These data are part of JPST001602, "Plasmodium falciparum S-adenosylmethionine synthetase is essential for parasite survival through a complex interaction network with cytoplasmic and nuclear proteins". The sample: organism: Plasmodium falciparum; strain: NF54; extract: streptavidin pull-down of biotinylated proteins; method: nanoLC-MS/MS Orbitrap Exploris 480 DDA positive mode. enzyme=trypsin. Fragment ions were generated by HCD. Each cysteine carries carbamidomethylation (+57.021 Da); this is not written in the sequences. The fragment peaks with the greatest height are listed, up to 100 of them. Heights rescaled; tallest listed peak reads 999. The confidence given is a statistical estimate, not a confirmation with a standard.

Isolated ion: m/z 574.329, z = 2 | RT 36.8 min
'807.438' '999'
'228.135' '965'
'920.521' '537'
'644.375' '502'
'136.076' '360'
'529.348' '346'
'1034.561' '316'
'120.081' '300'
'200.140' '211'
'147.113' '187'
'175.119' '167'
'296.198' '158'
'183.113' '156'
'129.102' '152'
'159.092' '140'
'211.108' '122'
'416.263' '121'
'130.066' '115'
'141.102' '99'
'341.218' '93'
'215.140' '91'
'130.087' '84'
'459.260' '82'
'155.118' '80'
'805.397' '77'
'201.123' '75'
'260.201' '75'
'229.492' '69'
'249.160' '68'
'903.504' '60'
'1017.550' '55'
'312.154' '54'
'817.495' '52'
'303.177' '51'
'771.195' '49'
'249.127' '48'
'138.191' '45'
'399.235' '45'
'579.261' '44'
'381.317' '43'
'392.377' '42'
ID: INIYDILQR [0.99]
PTMs: none
Elemental formula: C52H86N14O15
Intensity explained: 67%
Cleavages seen: 8 of 8
Order not shown by the fragments: none
Peak labels: 175.119 (y1), 303.177 (y2), 416.263 (y3), 529.348 (y4), 644.375 (y5), 807.438 (y6), 920.521 (y7), 1034.561 (y8), 228.135 (b2), 341.218 (b3), 399.235 (y3-NH3), 903.504 (y7-NH3), 211.108 (b2-NH3), 200.140 (a2), 136.076 (Y immonium)